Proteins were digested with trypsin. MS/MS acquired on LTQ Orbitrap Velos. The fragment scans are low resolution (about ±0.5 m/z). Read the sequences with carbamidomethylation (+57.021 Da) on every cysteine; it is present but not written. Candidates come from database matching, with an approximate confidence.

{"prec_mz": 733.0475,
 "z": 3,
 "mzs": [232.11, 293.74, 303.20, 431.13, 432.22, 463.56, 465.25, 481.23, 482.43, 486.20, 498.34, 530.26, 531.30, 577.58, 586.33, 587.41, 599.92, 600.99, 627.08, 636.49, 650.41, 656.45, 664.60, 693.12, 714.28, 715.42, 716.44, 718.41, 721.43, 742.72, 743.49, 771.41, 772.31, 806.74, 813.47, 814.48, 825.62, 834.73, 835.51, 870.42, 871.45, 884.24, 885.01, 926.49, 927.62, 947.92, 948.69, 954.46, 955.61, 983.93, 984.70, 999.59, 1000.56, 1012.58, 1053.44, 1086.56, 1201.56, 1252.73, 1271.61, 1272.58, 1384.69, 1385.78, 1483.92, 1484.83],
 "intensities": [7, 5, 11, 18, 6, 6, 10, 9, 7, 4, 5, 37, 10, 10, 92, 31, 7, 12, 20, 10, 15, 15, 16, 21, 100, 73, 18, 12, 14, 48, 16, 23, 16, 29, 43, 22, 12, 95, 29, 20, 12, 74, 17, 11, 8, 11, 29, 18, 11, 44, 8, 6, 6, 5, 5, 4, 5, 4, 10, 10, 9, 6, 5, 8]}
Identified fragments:
813.47,y7
926.49,y8
834.73,y15++
530.26,b5
1271.61,b12
636.49,b12++
1384.69,b13
693.12,b13++
947.92,b18++
825.62,y15-H2O++
870.42,b9-NH3
531.30,b5 isotope
814.48,y7 isotope
871.45,b9-NH3 isotope
927.62,y8 isotope
1272.58,b12 isotope
1385.78,b13 isotope
Best candidate: EVLSTGQ[+0.9840]GNREVIHTGTLQ[+0.9840]R [0.40] / EVLSTGQGN[+0.9840]REVIHTGTLQ[+0.9840]R [0.25] / EVLSTGQGNR[+0.9840]EVIHTGTLQ[+0.9840]R [0.15]